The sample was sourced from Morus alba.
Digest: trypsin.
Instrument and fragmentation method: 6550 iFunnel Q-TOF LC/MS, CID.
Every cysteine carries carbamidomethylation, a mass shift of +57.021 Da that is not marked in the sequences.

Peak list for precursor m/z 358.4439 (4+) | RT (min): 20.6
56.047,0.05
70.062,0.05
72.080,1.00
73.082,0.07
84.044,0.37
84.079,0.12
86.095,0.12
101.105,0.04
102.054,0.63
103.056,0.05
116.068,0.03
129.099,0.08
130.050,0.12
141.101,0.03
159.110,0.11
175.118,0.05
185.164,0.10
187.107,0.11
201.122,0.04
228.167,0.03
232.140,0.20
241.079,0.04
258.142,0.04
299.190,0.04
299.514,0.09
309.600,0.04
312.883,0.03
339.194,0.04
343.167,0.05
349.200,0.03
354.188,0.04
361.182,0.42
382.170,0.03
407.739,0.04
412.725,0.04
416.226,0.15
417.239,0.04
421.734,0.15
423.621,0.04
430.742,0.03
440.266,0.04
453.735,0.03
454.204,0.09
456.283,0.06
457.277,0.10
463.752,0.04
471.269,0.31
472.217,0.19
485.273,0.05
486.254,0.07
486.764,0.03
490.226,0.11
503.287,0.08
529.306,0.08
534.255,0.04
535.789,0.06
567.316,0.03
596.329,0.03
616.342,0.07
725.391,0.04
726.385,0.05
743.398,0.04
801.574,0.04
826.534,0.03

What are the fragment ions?
y1 175.118; y2 232.140; y3 361.182; y4 490.226; b2 258.142; b4 486.254; b7²⁺ 421.734; b8²⁺ 471.269; b9²⁺ 535.789; y4-H2O 472.217; b7-H2O²⁺ 412.725; p-NH3⁴⁺ 354.188; int EVKV 456.283; imm V 72.080; imm E-H2O 84.044; imm E 102.054; imm V 13C 73.082; imm E 13C 103.056

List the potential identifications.
KEEVKVEVEEGR (99%)

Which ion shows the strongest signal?
The signal at m/z 72.080 is annotated imm V: the immonium ion of valine.

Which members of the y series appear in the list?
y1, y2, y3 and y4.

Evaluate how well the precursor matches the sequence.
We calculate m/z 358.4426, so the error is +3.6 ppm.

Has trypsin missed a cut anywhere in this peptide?
The enzyme failed to cut after K1 and K5, giving a count of 2.